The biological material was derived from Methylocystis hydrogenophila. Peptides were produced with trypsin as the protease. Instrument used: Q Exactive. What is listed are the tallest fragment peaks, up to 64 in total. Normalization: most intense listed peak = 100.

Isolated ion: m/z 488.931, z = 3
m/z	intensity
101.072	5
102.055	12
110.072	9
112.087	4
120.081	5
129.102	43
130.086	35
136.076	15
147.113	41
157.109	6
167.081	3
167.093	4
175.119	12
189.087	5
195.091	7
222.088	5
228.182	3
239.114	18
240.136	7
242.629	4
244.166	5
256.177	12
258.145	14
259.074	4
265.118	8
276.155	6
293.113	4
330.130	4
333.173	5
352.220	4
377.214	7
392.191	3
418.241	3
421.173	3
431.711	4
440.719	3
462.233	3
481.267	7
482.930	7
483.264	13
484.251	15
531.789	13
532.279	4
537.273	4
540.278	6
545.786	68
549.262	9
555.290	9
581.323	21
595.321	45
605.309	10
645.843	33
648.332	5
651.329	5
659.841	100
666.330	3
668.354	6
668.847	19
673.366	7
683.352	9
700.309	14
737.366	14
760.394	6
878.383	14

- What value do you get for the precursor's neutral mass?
  Result 1463.771 Da; calc: (m/z − 1.00728) × 3.

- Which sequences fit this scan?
  RVPPPREEEVEK
P(correct): 0.99

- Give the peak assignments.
  102.055: immonium E
112.087: immonium R-17
120.081: b2-17^2
129.102: y1-18
130.086: y1-17
147.113: y1
228.182: a2
256.177: b2
258.145: y2-18
276.155: y2
352.220: b6^2
481.267: b8^2
482.930: p-18^3
537.273: b9-17^2
545.786: b9^2
595.321: b10^2
605.309: y10^2
645.843: y11-18^2
651.329: b11-17^2
659.841: b11^2